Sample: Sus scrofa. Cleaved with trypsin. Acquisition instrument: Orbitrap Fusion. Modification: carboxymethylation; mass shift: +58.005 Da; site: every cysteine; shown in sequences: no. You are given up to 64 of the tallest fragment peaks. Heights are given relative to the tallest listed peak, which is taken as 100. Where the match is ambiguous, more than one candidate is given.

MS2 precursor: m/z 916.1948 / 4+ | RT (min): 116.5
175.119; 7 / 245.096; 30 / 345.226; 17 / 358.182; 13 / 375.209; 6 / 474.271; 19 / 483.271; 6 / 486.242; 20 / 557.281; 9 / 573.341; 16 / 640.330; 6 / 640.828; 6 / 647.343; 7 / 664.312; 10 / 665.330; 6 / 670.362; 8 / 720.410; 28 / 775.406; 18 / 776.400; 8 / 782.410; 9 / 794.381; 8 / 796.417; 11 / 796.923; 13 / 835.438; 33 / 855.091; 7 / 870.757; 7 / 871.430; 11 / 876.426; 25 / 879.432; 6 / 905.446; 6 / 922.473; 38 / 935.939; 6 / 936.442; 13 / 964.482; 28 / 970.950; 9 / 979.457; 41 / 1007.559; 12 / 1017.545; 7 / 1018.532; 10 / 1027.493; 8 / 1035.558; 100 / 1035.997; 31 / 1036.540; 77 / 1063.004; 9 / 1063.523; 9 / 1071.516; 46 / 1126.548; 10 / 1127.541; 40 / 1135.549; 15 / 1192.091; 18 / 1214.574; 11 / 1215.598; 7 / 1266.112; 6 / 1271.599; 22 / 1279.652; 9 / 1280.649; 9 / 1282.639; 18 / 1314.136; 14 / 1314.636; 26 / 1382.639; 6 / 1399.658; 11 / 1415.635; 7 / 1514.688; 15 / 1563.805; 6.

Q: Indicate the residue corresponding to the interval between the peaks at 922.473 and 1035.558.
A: The spacing of 113.085 matches leucine or isoleucine (L/I), whose residue mass is 113.084.

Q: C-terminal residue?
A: Residue: arginine (R).

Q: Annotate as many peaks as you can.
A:
  175.119 y1 +R
  345.226 y3 +GL
  474.271 y4 +E
  573.341 y5 +V
  720.410 y6 +F
  835.438 y7 +D
  964.482 y8 +E
  1127.541 y9 +Y
  1214.574 y10 +S
  1271.599 y11 +G
  1399.658 y12 +Q
  1514.688 y13 +D
  935.939 y16(2+) +NNK
  979.457 y17(2+) +S
  1035.997 y18(2+) +I
  1071.516 y19(2+) +A
  1135.549 y20(2+) +Q
  1192.091 y21(2+) +L
  1314.136 y23(2+) +PM[Oxidation]
  876.426 y23(3+)
  647.343 b5
  775.406 b6 +Q
  922.473 b7 +F
  1035.558 b8 +L
  1279.652 b10 +PM[Oxidation]
  640.330 b10(2+)
  796.417 b13(2+) +LQA
  1063.523 b27(3+)
  1382.639 y12-17
  970.950 y17-17(2+)
  1027.493 y18-17(2+)
  1063.004 y19-17(2+)
  1126.548 y20-18(2+)
  905.446 b7-17
  1017.545 b8-18
  1018.532 b8-17
  1007.559 a8
  245.096 internal PM[Oxidation]
  358.182 internal LPM[Oxidation]
  486.242 internal PM[Oxidation]LQ
  557.281 internal PM[Oxidation]LQA
  670.362 internal PM[Oxidation]LQAI
  640.828 b10(2+) isotope
  796.923 b13(2+) isotope
  936.442 y16(2+) isotope
  1280.649 b10 isotope
  1314.636 y23(2+) isotope

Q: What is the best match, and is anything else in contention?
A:
1. KIEFEQFLPM[Oxidation]LQAISNNKDQGSYEDFVEGLR [0.90]

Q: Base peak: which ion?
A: The ion b8 accounts for m/z 1035.558: the first 8 residues (KIEFEQFL), charge 1+.

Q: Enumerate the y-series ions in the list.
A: y1, y3, y4, y5, y6, y7, y8, y9, y10, y11, y12, y13, y16, y17, y18, y19, y20, y21 and y23.